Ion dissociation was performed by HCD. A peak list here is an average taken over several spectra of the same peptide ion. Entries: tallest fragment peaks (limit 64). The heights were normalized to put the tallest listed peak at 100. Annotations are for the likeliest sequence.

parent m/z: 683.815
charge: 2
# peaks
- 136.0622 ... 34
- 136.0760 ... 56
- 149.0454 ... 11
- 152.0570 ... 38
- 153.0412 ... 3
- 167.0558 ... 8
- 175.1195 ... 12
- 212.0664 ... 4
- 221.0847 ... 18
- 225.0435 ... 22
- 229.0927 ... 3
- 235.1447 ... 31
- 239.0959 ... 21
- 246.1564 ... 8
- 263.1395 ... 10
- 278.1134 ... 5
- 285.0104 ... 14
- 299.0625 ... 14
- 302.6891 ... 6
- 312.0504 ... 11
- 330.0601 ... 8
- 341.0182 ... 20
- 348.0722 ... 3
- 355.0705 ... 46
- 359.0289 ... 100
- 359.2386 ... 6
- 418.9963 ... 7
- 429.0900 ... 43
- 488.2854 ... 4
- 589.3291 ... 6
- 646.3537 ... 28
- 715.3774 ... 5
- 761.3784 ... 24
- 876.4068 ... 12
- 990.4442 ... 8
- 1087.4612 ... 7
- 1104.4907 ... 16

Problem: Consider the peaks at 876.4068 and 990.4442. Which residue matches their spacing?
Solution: They sit 114.0374 apart, and that matches asparagine (N) (residue mass 114.0429).

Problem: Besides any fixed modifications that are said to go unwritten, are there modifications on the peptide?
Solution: Yes, namely deamidation on N6.

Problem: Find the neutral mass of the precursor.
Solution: Taking the proton mass 1.00728 off the m/z and then multiplying by 2 gives 1365.615 Da.

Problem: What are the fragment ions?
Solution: 175.1195 = y1 +R, 246.1564 = y2 +A, 359.2386 = y3 +I, 488.2854 = y4 +E, 589.3291 = y5 +T, 646.3537 = y6 +G, 761.3784 = y7 +N[Deamidated], 876.4068 = y8 +D, 990.4442 = y9 +N, 1104.4907 = y10 +N, 263.1395 = b2 +VY, 1087.4612 = y10-NH3, 235.1447 = a2, 136.0760 = imm(Y)

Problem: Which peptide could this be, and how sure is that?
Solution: VYNNDN[Deamidated]GTEIAR [firm, 99%]

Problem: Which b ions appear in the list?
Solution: b2.

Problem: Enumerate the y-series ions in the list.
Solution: y1, y2, y3, y4, y5, y6, y7, y8, y9 and y10.

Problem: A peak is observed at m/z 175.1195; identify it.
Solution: For m/z 175.1195, the assignment is y1: the last residue (R), charge 1+.